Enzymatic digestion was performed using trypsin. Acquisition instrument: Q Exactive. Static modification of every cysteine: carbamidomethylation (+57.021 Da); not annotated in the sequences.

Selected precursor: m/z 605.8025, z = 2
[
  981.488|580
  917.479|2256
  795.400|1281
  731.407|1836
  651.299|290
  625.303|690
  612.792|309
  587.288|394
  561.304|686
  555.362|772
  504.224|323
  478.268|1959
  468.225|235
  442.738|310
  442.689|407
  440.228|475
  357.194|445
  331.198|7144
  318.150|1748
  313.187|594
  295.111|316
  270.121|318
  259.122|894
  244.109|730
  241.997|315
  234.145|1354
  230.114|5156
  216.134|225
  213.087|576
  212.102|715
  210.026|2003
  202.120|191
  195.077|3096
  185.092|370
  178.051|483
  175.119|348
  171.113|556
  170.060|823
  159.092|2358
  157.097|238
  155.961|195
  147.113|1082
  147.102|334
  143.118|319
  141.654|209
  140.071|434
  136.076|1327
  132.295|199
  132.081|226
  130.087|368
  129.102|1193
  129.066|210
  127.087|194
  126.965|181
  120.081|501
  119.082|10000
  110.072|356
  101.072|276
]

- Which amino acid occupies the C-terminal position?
  Lysine (K)

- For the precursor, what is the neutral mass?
  Neutral mass: 1209.590 Da; formula: (m/z − 1.00728) × 2.

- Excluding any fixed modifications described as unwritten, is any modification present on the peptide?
  Yes; oxidation on M6.

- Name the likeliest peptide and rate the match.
  TQWGIM[Oxidation]FPSK, 0.99

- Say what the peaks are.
  y1+ at 147.113; y2+ at 234.145; y3+ at 331.198; y4+ at 478.268; y5+ at 625.303; y8+ at 981.488; b2+ at 230.114; y1-H2O+ at 129.102; y1-NH3+ at 130.087; y2-H2O+ at 216.134; y3-H2O+ at 313.187; y5-CH4SO+ at 561.304; y7-CH4SO+ at 731.407; b2-H2O+ at 212.102; b2-NH3+ at 213.087; a2+ at 202.120; GI-CO internal at 143.118; PS-CO internal at 157.097; GI internal at 171.113; PS internal at 185.092; WG internal at 244.109; M[Oxidation]F internal at 295.111; GIM[Oxidation] internal at 318.150; WGI internal at 357.194; imm. Q at 101.072; imm. F at 120.081; imm. W at 159.092

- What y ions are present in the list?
  y1, y2, y3, y4, y5 and y8.

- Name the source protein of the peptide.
  Extracellular solute-binding protein (HMPREF9195_01649, A0AA87TEN7, Treponema medium), residues 338 to 347.